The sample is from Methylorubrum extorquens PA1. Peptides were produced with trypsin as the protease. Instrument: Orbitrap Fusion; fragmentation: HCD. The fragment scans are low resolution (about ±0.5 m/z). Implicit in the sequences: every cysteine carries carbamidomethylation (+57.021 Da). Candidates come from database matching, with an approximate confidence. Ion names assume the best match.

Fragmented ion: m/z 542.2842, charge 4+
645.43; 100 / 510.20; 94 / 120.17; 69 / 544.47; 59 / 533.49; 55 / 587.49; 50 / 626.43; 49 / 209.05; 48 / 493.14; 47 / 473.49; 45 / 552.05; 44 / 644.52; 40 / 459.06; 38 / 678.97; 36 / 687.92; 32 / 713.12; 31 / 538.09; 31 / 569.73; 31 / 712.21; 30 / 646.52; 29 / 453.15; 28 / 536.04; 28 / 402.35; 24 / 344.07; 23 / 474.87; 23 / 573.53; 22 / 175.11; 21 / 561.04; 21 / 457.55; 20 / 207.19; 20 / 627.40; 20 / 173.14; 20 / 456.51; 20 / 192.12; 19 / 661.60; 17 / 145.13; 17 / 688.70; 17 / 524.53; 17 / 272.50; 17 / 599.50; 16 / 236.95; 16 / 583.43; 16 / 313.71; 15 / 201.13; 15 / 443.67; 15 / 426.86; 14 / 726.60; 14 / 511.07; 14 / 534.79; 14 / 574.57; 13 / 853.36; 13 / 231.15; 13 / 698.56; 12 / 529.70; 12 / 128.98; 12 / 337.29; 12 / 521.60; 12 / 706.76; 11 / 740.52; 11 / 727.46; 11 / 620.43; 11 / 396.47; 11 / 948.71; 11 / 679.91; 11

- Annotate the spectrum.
  175.11 [y1]; 402.35 [y3]; 473.49 [y4]; 544.47 [y5]; 645.43 [y6]; 209.05 [b2]; 337.29 [b4]; 493.14 [b6]; 948.71 [b10]; 474.87 [b10(2+)]; 552.05 [b12(2+)]; 587.49 [b13(2+)]; 644.52 [b14(2+)]; 687.92 [b15(2+)]; 459.06 [b15(3+)]; 678.97 [b15-H2O(2+)]; 538.09 [parent-H2O(4+)]; 120.17 [imm F]; 646.52 [y6+i]

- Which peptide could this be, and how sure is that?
  AHGAVGGRLEPGANSFTAAQVR
Match confidence: 99%

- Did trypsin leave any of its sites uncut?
  1 (after R8).